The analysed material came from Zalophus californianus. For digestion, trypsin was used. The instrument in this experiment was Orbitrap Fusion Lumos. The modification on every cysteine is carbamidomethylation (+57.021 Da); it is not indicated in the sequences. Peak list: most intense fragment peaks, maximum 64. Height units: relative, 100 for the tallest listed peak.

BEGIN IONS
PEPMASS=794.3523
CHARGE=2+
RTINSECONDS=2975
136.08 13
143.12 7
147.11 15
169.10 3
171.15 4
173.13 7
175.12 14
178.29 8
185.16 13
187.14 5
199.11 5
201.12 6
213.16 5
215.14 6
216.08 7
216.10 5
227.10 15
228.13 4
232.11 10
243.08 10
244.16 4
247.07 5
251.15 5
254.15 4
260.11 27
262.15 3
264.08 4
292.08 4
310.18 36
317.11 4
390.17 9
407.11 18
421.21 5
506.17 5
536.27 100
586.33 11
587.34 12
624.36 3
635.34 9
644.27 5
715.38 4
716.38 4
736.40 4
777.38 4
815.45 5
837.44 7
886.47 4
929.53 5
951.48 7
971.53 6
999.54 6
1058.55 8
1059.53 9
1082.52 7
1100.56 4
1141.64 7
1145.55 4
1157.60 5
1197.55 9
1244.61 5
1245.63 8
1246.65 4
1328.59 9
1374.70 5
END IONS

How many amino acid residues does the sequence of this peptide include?
The peptide is 13 residues long.

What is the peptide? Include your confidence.
VCMDMNTTVPEYK
Conf.: very high

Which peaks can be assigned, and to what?
Imm-Y 136.08, y1 147.11, internal-TV-CO 173.13, internal-PE-CO 199.11, internal-TV 201.12, internal-NT 216.10, internal-PE 227.10, a2 232.11, internal-MD 247.07, b2 260.11, internal-CM-CO 264.08, internal-CM 292.08, y2 310.18, internal-PEY 390.17, internal-CMD 407.11, y3-H2O 421.21, b4 506.17, y4 536.27, y5 635.34, y6 736.40, y7 837.44, y8 951.48, y9 1082.52, y10 1197.55, y11 1328.59